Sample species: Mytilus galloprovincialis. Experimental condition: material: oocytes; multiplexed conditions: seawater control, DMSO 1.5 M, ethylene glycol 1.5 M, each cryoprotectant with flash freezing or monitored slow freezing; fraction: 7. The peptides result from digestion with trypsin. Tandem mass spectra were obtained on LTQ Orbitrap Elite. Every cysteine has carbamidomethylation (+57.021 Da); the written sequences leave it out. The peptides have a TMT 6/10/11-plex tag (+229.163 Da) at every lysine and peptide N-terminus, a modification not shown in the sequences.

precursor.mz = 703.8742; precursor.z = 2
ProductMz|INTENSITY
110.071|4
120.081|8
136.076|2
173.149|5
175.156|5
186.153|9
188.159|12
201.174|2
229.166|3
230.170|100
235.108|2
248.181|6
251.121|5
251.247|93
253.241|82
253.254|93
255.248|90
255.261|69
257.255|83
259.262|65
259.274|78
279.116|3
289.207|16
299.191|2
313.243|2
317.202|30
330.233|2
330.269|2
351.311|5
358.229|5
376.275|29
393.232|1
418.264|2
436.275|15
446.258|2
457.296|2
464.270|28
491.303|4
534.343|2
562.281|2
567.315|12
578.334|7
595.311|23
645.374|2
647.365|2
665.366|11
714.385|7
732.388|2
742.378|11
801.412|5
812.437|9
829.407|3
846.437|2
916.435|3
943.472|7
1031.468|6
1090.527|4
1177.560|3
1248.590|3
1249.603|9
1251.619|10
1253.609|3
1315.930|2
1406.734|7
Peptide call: SFMFSSDK (0.99)
Elemental formula: C58[13C]8H101N11[15N]2O18S
Precursor mass error: +1.5 ppm
Explained intensity: 30%
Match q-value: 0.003
Precursor neutral mass: 1405.734 Da
Specificity: one end was not made by the enzyme
Stretches of unproven order: none
Fragment ions:
| m/z | ion |
|---|---|
| 120.081 | immonium F |
| 230.170 | tag ion |
| 289.207 | a1 |
| 317.202 | b1 |
| 376.275 | y1 |
| 436.275 | a2 |
| 446.258 | b2-H2O |
| 464.270 | b2 |
| 491.303 | y2 |
| 567.315 | a3 |
| 578.334 | y3 |
| 595.311 | b3 |
| 665.366 | y4 |
| 714.385 | a4 |
| 742.378 | b4 |
| 801.412 | a5 |
| 812.437 | y5 |
| 829.407 | b5 |
| 916.435 | b6 |
| 943.472 | y6 |
| 1031.468 | b7 |
| 1406.734 | prec |